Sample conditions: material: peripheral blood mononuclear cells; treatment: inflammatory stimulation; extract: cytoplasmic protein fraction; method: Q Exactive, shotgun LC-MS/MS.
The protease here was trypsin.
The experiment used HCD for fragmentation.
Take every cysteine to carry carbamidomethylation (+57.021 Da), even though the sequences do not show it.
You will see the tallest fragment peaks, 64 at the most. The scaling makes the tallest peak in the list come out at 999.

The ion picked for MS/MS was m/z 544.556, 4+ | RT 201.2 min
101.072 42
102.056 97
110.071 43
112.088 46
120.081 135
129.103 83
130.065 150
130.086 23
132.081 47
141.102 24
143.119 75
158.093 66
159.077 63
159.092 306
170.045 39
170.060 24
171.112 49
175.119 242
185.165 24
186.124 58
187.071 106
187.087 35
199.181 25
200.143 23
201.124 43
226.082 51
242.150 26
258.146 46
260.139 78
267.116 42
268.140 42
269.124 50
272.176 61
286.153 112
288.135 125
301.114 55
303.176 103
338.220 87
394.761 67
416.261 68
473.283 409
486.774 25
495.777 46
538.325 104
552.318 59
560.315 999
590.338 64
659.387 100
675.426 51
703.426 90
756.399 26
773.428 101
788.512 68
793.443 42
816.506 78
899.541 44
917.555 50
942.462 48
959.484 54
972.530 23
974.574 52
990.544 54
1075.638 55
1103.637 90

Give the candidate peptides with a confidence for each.
RSKFALITWIGENVSGLQR
Reliability: 99%

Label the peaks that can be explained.
560.315 (y5), 473.283 (y4), 159.092 (Imm-W), 175.119 (y1), 120.081 (Imm-F), 288.135 (int TW), 286.153 (y2-NH3), 187.071 (int GE), 303.176 (y2), 773.428 (y7), 659.387 (y6), 102.056 (Imm-E), 703.426 (b6), 1103.637 (b9), 816.506 (b7), 260.139 (int TW-CO), 143.119 (int IG-CO), 788.512 (a7), 416.261 (y3), 158.093 (y1-NH3), 590.338 (b5), 159.077 (int GE-CO), 552.318 (b9 2+), 1075.638 (a9), 301.114 (int GEN), 959.484 (y9), 675.426 (a6), 917.555 (b8), 171.112 (int IG), 942.462 (y9-NH3), 112.088 (Imm-R-NH3), 258.146 (int SGL), 899.541 (b8-H2O), 101.072 (Imm-Q), 793.443 (y14 2+), 756.399 (y7-NH3), 242.150 (int LQ)

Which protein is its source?
Coactosin-like protein (COTL1, Q14019), residues 73 to 91.

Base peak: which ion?
It is y5 at m/z 560.315: the last 5 residues (SGLQR), charge 1+.

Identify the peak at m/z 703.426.
The ion b6 accounts for m/z 703.426: the first 6 residues (RSKFAL), charge 1+.